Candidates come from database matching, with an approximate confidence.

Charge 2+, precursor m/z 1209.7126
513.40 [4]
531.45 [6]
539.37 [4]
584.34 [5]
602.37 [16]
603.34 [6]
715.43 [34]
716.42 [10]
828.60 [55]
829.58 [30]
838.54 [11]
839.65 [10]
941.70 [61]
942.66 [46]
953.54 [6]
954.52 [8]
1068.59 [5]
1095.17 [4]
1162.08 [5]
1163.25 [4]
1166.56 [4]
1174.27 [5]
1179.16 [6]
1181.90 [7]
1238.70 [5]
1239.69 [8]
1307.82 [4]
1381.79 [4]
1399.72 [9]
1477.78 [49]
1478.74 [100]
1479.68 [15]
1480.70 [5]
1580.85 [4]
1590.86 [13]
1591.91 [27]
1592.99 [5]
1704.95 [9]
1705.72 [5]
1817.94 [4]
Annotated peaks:
mz,ion
539.37,y5
838.54,y8 +VSL
953.54,y9 +D
1068.59,y10 +D
1238.70,y12 +GL
1477.78,y15 +PAA
1590.86,y16 +L
531.45,b3 +[TMT6plex]-TLS
602.37,b4 +A
715.43,b5 +L
828.60,b6 +L
941.70,b7 +L
1580.85,b14
513.40,b3-H2O
584.34,b4-H2O
603.34,b4 13C
716.42,b5 13C
829.58,b6 13C
942.66,b7 13C
Best hit: [TMT6plex]-TLSALLLPAAGLDDVSLPVAPR
ID confidence: high
Mods: a TMT 6/10/11-plex tag on the N-terminus
Formula: C107[13C]4H189N26[15N]O32
Backbone bonds with an ion: 10 of 21
Source protein: Ras GTPase-activating-like protein IQGAP3 (IQGAP3, Q86VI3)
Taxon: Homo sapiens

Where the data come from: The sample derives from Homo sapiens. Experimental condition: fraction: 5. Protease used: trypsin. Acquired on Orbitrap Fusion Lumos with CID. Low-resolution MS/MS; allow 0.5 m/z on fragment masses.